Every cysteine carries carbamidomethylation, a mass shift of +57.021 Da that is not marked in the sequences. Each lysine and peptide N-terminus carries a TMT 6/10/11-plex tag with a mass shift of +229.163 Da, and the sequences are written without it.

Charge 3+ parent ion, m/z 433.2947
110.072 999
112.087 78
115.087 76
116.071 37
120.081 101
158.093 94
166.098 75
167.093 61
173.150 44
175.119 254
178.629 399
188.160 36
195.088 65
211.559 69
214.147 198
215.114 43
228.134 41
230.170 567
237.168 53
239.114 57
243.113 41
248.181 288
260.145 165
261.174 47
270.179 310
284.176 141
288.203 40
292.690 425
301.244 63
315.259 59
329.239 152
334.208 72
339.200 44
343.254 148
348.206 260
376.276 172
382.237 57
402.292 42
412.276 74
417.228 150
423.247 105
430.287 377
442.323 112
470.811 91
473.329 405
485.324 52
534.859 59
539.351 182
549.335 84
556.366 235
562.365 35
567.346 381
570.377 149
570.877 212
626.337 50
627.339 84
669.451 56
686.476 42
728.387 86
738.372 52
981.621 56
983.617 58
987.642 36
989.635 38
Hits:
1. VLNLRPK (good)
Modified residues: only the fixed ones
Explained intensity: 21%
Bond coverage: 6 of 6
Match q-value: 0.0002
Fragment ions: 376.276 y1, 473.329 y2, 237.168 y2²⁺, 485.324 y6²⁺, 329.239 b1, 442.323 b2, 556.366 b3, 669.451 b4, 301.244 a1, 112.087 imm R-NH3, 230.170 intact tag

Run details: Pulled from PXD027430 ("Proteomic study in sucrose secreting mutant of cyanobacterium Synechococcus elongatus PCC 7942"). The sample analysed here came from Synechococcus elongatus PCC 7942 = FACHB-805. The sample: strain: PCC 7942. The digestion used trypsin. Note that the instrument was Q Exactive HF.